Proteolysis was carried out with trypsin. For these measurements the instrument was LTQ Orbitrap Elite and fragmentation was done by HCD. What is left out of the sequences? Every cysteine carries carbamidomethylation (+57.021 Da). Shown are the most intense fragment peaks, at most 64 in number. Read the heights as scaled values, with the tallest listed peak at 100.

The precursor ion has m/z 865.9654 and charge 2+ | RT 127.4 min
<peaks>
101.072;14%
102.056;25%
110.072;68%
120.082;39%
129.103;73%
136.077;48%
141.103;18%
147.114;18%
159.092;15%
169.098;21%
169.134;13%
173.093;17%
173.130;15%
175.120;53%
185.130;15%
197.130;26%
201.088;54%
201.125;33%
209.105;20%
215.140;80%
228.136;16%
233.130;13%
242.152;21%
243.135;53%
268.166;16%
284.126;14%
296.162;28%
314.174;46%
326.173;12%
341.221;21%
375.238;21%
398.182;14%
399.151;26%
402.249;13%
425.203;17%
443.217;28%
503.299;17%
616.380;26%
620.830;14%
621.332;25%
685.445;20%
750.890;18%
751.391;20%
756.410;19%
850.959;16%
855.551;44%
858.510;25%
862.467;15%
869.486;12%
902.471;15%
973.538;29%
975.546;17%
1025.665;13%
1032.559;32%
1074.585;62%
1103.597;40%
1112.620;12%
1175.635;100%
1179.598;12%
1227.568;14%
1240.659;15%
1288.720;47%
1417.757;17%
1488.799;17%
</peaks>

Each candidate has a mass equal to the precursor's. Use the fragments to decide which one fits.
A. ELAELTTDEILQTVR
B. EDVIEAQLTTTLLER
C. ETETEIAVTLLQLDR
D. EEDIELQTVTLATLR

Answer: A, ELAELTTDEILQTVR. Count the b and y ions that match: 14 for A, 1 for B, 2 for C and 1 for D.

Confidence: firm, 99%
Matched peaks: imm Q 101.072; a1 102.056; y1 175.120; a2 215.140; b2 243.135; b3-H2O 296.162; b3 314.174; y3 375.238; b4-H2O 425.203; b4 443.217; y4 503.299; y5 616.380; y7 858.510; y8 973.538; y9 1074.585; y10 1175.635; y11 1288.720; y12 1417.757; y13 1488.799